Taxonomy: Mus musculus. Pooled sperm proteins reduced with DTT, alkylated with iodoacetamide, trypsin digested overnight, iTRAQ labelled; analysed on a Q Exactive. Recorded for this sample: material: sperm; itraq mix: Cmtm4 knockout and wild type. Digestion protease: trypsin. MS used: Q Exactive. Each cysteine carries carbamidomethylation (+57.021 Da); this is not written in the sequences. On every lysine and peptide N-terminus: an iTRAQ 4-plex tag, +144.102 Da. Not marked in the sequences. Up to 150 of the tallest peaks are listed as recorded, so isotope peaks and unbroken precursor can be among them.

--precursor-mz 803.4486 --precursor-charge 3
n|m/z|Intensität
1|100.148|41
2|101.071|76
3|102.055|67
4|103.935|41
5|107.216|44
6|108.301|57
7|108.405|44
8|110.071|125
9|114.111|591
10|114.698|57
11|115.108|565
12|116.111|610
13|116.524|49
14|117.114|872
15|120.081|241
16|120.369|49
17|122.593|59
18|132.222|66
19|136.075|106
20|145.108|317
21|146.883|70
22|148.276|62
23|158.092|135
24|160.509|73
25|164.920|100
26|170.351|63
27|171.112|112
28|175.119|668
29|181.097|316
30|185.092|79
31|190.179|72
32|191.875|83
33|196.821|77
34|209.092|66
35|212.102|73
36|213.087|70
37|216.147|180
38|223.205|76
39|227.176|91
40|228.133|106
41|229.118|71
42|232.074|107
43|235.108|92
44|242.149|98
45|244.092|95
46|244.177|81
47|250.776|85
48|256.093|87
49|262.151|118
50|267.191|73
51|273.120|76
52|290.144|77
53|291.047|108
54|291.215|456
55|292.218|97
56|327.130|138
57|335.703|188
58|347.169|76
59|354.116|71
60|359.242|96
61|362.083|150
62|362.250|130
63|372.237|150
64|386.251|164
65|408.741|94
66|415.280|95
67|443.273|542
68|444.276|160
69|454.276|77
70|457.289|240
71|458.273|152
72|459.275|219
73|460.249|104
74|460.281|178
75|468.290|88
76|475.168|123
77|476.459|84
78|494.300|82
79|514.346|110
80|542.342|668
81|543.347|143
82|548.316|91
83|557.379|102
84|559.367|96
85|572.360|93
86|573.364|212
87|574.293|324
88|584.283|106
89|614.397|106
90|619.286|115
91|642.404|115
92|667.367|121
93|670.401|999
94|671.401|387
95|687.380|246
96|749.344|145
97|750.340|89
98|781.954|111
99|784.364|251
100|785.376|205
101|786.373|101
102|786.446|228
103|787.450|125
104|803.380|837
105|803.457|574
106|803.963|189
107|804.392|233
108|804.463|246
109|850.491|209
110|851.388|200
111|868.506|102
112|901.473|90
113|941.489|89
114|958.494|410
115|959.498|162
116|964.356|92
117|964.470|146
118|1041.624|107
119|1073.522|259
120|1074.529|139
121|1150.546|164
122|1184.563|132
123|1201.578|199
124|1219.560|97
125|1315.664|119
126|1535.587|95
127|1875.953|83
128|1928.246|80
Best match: VQAVQPTLILQDGDVINLGDR
How sure: confident, 99%
Lower-ranked matches: nothing close
Chemical formula: C102[13C]3H178N29[15N]O34
Monoisotopic mass: 2407.3193 Da
Backbone bonds with an ion: 17 of 20
Organism: Mus musculus
Explained peaks: 175.119 [y1], 290.144 [y2], 347.169 [y3], 460.249 [y4], 574.293 [y5], 687.380 [y6], 786.446 [y7], 901.473 [y8], 958.494 [y9], 1073.522 [y10], 1201.578 [y11], 244.177 [b1], 372.237 [b2], 443.273 [b3], 542.342 [b4], 670.401 [b5], 868.506 [b7], 158.092 [y1-NH3], 273.120 [y2-NH3], 1184.563 [y11-NH3], 850.491 [b7-H2O], 415.280 [a3], 514.346 [a4], 642.404 [a5], 101.071 [Q immonium], 145.108 [intact tag], 114.111 [tag reporter], 115.108 [tag reporter], 116.111 [tag reporter], 117.114 [tag reporter], 444.276 [b3+i], 543.347 [b4+i], 671.401 [b5+i], 787.450 [y7+i], 959.498 [y9+i], 1074.529 [y10+i]